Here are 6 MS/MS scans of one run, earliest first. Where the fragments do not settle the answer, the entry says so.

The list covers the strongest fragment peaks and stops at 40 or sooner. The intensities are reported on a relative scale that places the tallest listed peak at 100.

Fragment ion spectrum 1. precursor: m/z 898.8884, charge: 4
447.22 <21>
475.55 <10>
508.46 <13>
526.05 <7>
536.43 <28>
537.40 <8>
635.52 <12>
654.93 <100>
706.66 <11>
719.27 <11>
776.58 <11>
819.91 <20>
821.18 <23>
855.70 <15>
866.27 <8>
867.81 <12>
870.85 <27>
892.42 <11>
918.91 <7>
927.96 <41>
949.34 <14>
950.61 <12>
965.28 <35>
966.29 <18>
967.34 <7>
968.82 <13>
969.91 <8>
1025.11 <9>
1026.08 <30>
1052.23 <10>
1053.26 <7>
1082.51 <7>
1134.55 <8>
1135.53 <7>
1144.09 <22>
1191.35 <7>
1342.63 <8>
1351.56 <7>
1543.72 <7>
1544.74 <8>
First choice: (+229.16)-DYPTC(+57.02)VSC(+57.02)GC(+57.02)NPVGSASDEPC(+57.02)TGPC(+57.02)VC(+57.02)K(+229.16) 99%
Explained intensity: 44%; Protein's organism: Homo sapiens
Peak identities: y6++ at 475.55; b2 at 508.46; y7++ at 526.05; y2 at 536.43; y2 isotope at 537.40; y3 at 635.52; y10++ at 719.27; y11++ at 776.58; y12++ at 819.91; b12++ at 821.18; y13++ at 855.70; b5 at 866.27; y5 at 892.42; y6 at 949.34; b6 at 965.28; b6 isotope at 966.29; y18++ at 1082.51; b19-H2O++ at 1134.55; y20++ at 1191.35; b11 at 1543.72; b11 isotope at 1544.74

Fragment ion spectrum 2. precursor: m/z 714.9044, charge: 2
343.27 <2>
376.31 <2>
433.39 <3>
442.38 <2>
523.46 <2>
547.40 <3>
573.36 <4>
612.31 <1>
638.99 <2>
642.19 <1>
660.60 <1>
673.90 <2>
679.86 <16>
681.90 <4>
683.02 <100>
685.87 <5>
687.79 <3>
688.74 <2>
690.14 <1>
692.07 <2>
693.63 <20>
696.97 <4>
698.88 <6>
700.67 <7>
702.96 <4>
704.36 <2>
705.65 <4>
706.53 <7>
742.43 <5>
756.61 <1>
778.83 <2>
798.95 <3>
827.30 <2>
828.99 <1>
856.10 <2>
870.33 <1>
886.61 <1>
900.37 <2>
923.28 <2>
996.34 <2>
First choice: (+229.16)-LVMM(+15.99)FEGK(+229.16) 85%
Explained intensity: 4%; Protein's organism: Homo sapiens
Peak identities: y1 at 376.31; y2 at 433.39; b3 at 573.36

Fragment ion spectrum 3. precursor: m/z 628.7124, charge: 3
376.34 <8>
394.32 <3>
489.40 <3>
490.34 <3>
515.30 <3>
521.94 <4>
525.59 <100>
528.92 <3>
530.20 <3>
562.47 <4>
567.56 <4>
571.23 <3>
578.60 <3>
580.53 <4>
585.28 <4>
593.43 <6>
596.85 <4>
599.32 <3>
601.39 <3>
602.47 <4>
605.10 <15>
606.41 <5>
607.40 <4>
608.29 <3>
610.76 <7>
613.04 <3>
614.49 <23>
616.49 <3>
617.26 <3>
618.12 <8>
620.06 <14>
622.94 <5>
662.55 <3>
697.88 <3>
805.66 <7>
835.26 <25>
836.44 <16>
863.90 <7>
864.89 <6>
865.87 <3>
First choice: (+229.16)-K(+229.16)SIFDPNTFK(+229.16) 75%
Peak identities: y1 at 376.34; b5++ at 525.59; y5 at 835.26; y5 isotope at 836.44

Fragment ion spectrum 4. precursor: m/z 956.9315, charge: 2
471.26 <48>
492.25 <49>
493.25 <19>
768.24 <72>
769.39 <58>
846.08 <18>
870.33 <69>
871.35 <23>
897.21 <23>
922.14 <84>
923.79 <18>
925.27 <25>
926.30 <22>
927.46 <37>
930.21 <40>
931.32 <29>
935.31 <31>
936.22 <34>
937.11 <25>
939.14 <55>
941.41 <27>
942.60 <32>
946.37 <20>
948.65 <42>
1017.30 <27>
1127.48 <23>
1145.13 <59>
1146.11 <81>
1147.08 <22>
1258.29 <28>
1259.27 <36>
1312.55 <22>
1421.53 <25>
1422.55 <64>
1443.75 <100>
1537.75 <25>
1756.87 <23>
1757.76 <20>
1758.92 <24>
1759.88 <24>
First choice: (+229.16)-FDYSQC(+57.02)DIWYMR 90%
Explained intensity: 27%; Protein's organism: Homo sapiens
Peak identities: b2 at 492.25; b2 isotope at 493.25; y5 at 768.24; b5 at 870.33; b5 isotope at 871.35; prec-NH3++ at 948.65; b7-H2O at 1127.48; b7 at 1145.13; y9 or b8 at 1258.29; y10 at 1421.53

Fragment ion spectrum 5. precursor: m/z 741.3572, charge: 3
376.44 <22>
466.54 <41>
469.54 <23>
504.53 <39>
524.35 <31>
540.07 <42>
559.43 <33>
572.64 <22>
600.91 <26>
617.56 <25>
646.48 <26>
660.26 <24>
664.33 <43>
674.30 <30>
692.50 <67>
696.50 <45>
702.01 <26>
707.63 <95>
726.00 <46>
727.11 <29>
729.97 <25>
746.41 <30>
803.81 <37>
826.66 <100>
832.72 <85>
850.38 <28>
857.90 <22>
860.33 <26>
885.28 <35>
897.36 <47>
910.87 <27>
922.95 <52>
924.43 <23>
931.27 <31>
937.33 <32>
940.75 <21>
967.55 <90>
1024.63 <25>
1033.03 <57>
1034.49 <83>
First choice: (+229.16)-GTANC(+57.02)VVFSC(+57.02)PLYSFDR 90%
Explained intensity: 14%; Protein's organism: Homo sapiens
Peak identities: y4 at 524.35; b8++ at 540.07; y9++ at 572.64; y10++ at 646.48; b13++ at 850.38; y7 at 897.36; b16++ at 1024.63

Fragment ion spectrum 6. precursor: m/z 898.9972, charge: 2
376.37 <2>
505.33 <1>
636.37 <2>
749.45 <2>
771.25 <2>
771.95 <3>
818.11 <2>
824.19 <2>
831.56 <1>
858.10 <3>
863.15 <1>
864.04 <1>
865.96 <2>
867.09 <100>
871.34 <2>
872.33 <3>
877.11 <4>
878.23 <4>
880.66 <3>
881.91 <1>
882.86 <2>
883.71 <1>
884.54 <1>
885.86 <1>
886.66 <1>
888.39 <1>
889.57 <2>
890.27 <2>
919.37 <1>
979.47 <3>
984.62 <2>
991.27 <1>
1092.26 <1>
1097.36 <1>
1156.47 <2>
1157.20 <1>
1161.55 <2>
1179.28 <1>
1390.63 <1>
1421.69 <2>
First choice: (+229.16)-LQM(+15.99)SITEIMEK(+229.16) 90%
Explained intensity: 4%; Protein's organism: Homo sapiens
Peak identities: y1 at 376.37; y4 at 749.45; y6 at 979.47

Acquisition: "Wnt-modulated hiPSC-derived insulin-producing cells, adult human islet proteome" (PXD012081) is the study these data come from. Organism: Homo sapiens. Recorded for this sample: run type: fraction series; material: hiPSC-derived pancreatic endocrine cells and adult pancreatic islets (mixed in TMT pool); extract: basic pH reversed-phase peptide fraction. Digestion enzyme: trypsin. Instrument used: Orbitrap Fusion. Fragmentation used: CID. Fragments were measured at unit resolution, so match them within 0.5 m/z.